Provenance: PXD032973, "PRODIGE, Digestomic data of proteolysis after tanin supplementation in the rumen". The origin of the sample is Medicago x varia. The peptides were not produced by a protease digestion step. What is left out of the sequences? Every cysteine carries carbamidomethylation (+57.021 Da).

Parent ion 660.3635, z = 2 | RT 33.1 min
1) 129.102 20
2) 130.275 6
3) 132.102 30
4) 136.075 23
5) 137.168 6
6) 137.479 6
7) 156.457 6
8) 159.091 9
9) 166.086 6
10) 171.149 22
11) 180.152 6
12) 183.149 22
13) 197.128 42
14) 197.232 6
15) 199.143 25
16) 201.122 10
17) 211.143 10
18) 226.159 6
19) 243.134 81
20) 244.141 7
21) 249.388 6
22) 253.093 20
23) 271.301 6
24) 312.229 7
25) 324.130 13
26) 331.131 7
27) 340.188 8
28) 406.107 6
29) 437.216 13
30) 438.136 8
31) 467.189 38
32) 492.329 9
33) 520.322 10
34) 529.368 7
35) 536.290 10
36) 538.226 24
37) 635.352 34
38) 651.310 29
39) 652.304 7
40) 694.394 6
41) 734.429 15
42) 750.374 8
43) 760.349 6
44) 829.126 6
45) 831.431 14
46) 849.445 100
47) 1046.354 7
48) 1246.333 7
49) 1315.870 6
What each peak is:
b8 849.445
y2-18 243.134
internal HDVD 467.189
b6 635.352
y1 132.102
b2 199.143
internal PI-28 183.149
a2 171.149
internal HD 253.093
b8-18 831.431
internal AHD 324.130
internal IAHD 437.216
internal PI 211.143
b5 520.322
a5 492.329
internal PIE 340.188
b3 312.229
Leading candidate: VVIAHDVDPIEL
Estimated probability: 99%
Lower-ranked matches: none
PTMs: none
Formula: C60H98N14O19
Theoretical neutral mass: 1318.7133 Da
Backbone bonds with an ion: 6 of 11